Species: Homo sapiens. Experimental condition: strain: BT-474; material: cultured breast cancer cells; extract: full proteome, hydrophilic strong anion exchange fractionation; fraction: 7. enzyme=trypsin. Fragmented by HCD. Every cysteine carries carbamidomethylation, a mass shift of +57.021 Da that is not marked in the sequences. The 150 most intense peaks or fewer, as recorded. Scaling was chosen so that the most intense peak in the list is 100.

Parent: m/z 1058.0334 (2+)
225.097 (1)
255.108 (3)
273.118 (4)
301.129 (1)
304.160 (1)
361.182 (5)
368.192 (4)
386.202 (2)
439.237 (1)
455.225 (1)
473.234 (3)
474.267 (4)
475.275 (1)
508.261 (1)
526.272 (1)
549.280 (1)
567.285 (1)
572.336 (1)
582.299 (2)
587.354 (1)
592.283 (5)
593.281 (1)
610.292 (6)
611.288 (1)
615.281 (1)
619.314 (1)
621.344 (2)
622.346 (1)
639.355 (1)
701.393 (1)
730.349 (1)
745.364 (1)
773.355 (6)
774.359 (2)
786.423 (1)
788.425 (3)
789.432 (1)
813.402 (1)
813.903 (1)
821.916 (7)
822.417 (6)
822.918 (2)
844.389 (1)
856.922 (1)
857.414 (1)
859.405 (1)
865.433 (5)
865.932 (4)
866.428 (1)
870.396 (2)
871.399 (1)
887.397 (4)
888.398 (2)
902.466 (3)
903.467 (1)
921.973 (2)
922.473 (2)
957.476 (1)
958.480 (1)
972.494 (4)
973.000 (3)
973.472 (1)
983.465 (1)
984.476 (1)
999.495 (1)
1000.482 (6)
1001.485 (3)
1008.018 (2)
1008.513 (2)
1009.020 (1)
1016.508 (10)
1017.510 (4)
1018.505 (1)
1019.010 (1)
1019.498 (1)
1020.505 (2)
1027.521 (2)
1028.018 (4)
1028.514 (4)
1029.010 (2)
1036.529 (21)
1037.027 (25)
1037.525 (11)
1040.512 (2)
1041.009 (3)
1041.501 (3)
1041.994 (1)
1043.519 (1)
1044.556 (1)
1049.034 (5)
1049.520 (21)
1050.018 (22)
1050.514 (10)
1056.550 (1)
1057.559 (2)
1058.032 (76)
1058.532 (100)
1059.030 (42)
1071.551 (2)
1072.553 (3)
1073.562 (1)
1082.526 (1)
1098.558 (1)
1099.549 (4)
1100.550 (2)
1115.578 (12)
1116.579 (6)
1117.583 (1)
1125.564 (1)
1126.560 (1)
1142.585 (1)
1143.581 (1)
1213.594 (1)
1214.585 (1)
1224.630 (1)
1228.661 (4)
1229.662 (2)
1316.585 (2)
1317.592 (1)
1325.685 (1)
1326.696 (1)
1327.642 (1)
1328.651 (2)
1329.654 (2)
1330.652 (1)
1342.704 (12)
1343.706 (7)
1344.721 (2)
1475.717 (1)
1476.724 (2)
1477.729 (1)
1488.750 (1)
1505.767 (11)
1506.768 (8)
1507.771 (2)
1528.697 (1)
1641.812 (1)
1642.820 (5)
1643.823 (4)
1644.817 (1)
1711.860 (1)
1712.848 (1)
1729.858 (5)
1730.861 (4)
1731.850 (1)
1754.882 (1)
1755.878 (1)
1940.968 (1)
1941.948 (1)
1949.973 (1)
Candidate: [Carbamyl]-GATLSHYNIVNNSNILGER
ID confidence: near certain, 99%
Intensity explained: 79%
Bond coverage: 17 of 18
Protein match: Medium-chain acyl-CoA ligase ACSF2, mitochondrial (ACSF2, Q96CM8)
Organism: Homo sapiens
Stretches of unproven order: E18-R19
Peaks accounted for:
precursor++ isotope: 1058.532
precursor++: 1058.032
precursor++ 2nd isotope: 1059.030
precursor-NH3++ isotope: 1050.018
precursor-NH3++: 1049.520
y12: 1342.704
y10: 1115.578
y13: 1505.767
y9: 1016.508
precursor-NH3++ 2nd isotope: 1050.514
y13 isotope: 1506.768
y14++: 821.916
y12 isotope: 1343.706
b7: 773.355
y14++ isotope: 822.417
y10 isotope: 1116.579
b9: 1000.482
b6: 610.292
y14: 1642.820
y15: 1729.858
y15++: 865.433
y3: 361.182
b6-H2O: 592.283
precursor-H2O++: 1049.034
y11: 1228.661
b10: 1099.549
y4: 474.267
b3: 273.118
y15 isotope: 1730.861
b8: 887.397
y9 isotope: 1017.510
y15++ isotope: 865.932
b4-H2O: 368.192
y14 isotope: 1643.823
y17++: 972.494
b3-H2O: 255.108
y8: 902.466
a10 isotope: 1072.553
b5: 473.234
y7: 788.425
b9 isotope: 1001.485
y17++ isotope: 973.000
b4: 386.202
y16++ isotope: 922.473
y11 isotope: 1229.662
a10: 1071.551
b10 isotope: 1100.550
y13 2nd isotope: 1507.771
b7 isotope: 774.359
b8 isotope: 888.398
y18++ isotope: 1008.513
y16++: 921.973
y14++ 2nd isotope: 822.918
a6: 582.299
y18++: 1008.018
y15++ 2nd isotope: 866.428
y15 2nd isotope: 1731.850
b16: 1754.882
b11: 1213.594
y6: 701.393
b6-H2O isotope: 593.281
y5: 587.354
y10 2nd isotope: 1117.583
a7: 745.364
y15-NH3++: 856.922
b16 isotope: 1755.878
y8 isotope: 903.467
y14 2nd isotope: 1644.817
y18++ 2nd isotope: 1009.020
a10 2nd isotope: 1073.562
y14-NH3++: 813.402
b5-H2O: 455.225
y7 isotope: 789.432
y12-NH3: 1325.685
b12: 1327.642
b10-NH3: 1082.526
int HY: 301.129
y13-NH3: 1488.750
y9 2nd isotope: 1018.505
y2: 304.160
y15-H2O: 1711.860
y12-NH3 isotope: 1326.696
a8: 859.405
y14-NH3++ isotope: 813.903
y10-NH3: 1098.558
int SH: 225.097
y4 isotope: 475.275
b14: 1528.697